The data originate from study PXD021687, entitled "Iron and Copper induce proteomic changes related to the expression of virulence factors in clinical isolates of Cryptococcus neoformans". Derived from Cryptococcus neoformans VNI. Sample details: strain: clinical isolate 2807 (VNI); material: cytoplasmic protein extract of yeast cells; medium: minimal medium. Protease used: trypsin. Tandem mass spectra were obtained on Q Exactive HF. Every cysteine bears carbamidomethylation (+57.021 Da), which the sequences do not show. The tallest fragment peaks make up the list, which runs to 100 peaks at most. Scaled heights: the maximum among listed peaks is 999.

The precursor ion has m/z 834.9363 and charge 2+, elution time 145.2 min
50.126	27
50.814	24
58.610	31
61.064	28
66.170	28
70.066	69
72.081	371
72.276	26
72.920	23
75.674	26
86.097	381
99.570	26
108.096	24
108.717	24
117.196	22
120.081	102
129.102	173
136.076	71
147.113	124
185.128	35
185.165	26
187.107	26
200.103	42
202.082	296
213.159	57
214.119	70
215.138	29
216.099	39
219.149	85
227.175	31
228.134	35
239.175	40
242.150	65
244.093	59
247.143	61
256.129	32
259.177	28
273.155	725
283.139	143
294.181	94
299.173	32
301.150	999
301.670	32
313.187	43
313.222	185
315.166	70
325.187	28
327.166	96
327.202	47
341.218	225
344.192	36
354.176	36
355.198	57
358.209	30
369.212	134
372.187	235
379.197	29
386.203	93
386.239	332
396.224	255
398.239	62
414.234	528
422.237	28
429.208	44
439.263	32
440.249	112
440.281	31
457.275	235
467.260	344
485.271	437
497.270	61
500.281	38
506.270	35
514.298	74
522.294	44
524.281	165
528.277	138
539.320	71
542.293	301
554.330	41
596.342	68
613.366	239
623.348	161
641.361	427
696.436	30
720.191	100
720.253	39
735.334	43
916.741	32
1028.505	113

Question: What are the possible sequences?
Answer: SGGVLAGVPFFDEVFK - 99%

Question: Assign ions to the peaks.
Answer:
mz,ion
70.066,Imm-P
72.081,Imm-V
86.097,Imm-L/I
120.081,Imm-F
129.102,y1-H2O
147.113,y1
185.128,internal-LA
185.165,internal-VL-CO
202.082,b3
213.159,internal-VL
214.119,internal-GGV
219.149,internal-VF-CO
228.134,internal-AGV
242.150,internal-LAG
247.143,internal-VF
273.155,a4
283.139,b4-H2O
294.181,y2
301.150,b4
325.187,internal-AGVP
327.202,internal-GGVL
341.218,internal-GVLA
386.239,a5
396.224,b5-H2O
414.234,b5
457.275,a6
467.260,b6-H2O
485.271,b6
514.298,a7
522.294,y4
524.281,b7-H2O
542.293,b7
613.366,a8
623.348,b8-H2O
641.361,b8
735.334,internal-PFFDEV
1028.505,y8

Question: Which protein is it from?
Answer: Nicotinate-nucleotide pyrophosphorylase [carboxylating] (CNAG_02779, J9VIB9), residues 55 to 70.

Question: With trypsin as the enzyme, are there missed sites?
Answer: No missed sites.